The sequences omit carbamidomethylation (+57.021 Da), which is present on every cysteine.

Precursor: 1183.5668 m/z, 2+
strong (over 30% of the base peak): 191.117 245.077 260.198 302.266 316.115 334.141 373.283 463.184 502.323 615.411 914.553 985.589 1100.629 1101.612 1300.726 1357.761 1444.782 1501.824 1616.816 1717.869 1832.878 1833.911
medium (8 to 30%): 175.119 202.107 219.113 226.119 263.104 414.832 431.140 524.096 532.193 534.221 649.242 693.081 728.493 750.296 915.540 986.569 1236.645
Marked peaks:
a2 191.117
b2 219.113
internal-DE 245.077
y2 260.198
internal-FD 263.104
internal-DEA 316.115
b3 334.141
y3 373.283
internal-DEAD 431.140
b4 463.184
y4 502.323
b5 534.221
y5 615.411
b6 649.242
y6 728.493
b7 750.296
y8 914.553
y9 985.589
y10 1100.629
y12 1300.726
y13 1357.761
y14 1444.782
y15 1501.824
y16 1616.816
y17 1717.869
Proposed peptide: AFDEADTDGSGSLDAGEILELLK
Certainty: high, 99%
Modifications: none | Mass error: +0.7 ppm | Explained intensity: 72% | Bond coverage: 18 of 22 | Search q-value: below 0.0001 | Protein match: EF-hand domain-containing protein (Esi_0000_0293, D8LB75) | Residues: 1307-1329 | Stretches of unproven order: A1-F2, S12-L13, G16-E17, L22-K23

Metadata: The sample derives from Ectocarpus siliculosus. Digestion enzyme: trypsin. These are HCD spectra acquired on Q Exactive HF-X.